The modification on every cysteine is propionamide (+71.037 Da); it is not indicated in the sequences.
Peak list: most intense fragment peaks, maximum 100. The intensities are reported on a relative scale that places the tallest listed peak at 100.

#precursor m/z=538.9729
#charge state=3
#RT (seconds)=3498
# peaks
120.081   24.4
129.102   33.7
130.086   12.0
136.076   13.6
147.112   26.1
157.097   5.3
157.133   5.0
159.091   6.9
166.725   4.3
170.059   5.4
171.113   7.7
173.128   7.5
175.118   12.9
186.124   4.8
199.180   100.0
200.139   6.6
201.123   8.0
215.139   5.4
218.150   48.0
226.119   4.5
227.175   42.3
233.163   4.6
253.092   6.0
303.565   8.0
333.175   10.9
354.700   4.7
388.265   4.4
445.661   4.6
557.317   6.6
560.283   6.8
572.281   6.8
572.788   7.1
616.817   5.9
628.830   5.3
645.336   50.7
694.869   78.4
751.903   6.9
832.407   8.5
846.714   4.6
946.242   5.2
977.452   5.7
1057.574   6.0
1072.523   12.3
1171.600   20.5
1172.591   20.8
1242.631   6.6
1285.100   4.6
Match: LIVGLMRPPAYADAK (99%)
PTMs: none
Theoretical neutral mass: 1613.8963 Da
Matched intensity: 67%
Species: Bos taurus
Observed mass: 1613.897 Da
Fragment matches:
mz,ion
129.102,y1-18
130.086,y1-17
136.076,imm Y
147.112,y1
157.097,int(VG)
171.113,int(GL)
199.180,a2
200.139,y2-18
201.123,y2-17
218.150,y2
227.175,b2
333.175,y3
560.283,y10^2+
616.817,y11^2+
645.336,y12^2+
694.869,y13^2+
832.407,y8

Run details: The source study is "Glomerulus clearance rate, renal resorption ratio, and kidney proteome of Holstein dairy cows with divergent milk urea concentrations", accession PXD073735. The material is from Bos taurus. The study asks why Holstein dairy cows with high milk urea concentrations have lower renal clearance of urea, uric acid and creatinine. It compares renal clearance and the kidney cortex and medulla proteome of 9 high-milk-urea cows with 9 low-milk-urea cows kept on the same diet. The sample: strain: German Holstein; material: kidney cortex and medulla; medium: total mixed ration, 15% crude protein. For digestion, trypsin was used. The data come from Q Exactive HF.